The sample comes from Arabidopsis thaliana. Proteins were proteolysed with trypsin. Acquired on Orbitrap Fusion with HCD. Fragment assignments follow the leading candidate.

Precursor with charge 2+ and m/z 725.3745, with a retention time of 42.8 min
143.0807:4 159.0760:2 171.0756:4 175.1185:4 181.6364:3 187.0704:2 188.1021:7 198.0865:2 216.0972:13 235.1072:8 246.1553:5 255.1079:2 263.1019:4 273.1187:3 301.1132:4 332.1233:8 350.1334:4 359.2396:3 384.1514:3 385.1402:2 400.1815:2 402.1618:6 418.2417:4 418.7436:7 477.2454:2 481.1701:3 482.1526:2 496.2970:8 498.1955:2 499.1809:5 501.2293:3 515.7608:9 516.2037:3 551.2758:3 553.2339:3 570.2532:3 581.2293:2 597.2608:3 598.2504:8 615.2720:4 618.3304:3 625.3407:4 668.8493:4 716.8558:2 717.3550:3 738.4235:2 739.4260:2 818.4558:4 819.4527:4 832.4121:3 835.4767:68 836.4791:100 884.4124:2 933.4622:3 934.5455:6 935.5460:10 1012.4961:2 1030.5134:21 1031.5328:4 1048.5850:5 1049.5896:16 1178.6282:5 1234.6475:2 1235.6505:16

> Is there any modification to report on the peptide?
Nope.

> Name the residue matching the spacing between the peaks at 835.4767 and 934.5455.
The residue matching the gap of 99.0688 is valine (V), residue mass 99.0684.

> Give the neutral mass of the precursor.
It comes to 1448.734 Da, via (m/z − 1.00728) × 2.

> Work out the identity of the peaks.
175.1185  y1
246.1553  y2
359.2396  y3
496.2970  y4
625.3407  y5
738.4235  y6
835.4767  y7
418.2417  y7 2+
934.5455  y8
1048.5850  y9
1234.6475  y11
216.0972  b2
273.1187  b3
402.1618  b4
516.2037  b5
615.2720  b6
818.4558  y7-NH3
198.0865  b2-H2O
255.1079  b3-H2O
384.1514  b4-H2O
498.1955  b5-H2O
499.1809  b5-NH3
597.2608  b6-H2O
598.2504  b6-NH3
188.1021  a2
716.8558  prec-NH3 2+
301.1132  internal GEN
400.1815  internal GENV
477.2454  internal PLEH
717.3550  prec-NH3 2+ 13C

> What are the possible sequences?
1. NTGENVPLEHIAR - 99%